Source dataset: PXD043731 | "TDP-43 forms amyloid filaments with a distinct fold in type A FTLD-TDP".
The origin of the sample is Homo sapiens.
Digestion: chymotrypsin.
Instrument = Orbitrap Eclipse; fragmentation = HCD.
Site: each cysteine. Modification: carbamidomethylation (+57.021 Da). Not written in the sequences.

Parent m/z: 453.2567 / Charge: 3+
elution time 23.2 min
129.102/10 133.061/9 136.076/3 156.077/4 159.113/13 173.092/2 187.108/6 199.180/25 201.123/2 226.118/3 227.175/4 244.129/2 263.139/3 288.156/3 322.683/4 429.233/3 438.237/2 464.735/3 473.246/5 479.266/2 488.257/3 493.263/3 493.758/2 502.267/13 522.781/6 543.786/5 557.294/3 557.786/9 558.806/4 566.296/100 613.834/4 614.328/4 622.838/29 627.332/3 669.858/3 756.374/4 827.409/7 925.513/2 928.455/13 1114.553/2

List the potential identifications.
IISVTAERGRQQ (near certain)

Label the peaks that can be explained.
  159.113 internal SV-28
  173.092 internal TA
  187.108 internal SV
  199.180 a(2)
  201.123 internal IS
  227.175 b(2)
  288.156 internal SVT
  322.683 y(5)^2
  464.735 y(8)-17^2
  473.246 y(8)^2
  488.257 y(4)
  522.781 y(9)^2
  557.294 y(10)-18^2
  557.786 y(10)-17^2
  566.296 y(10)^2
  613.834 y(11)-18^2
  614.328 y(11)-17^2
  622.838 y(11)^2
  627.332 y(5)-17
  756.374 y(6)-17
  827.409 y(7)-17
  928.455 y(8)-17
  1114.553 y(10)-17

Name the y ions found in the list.
y4, y5, y8, y9, y10 and y11.

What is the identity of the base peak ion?
The identity of the m/z 566.296 peak is y(10)^2: the last 10 residues (SVTAERGRQQ), charge 2+.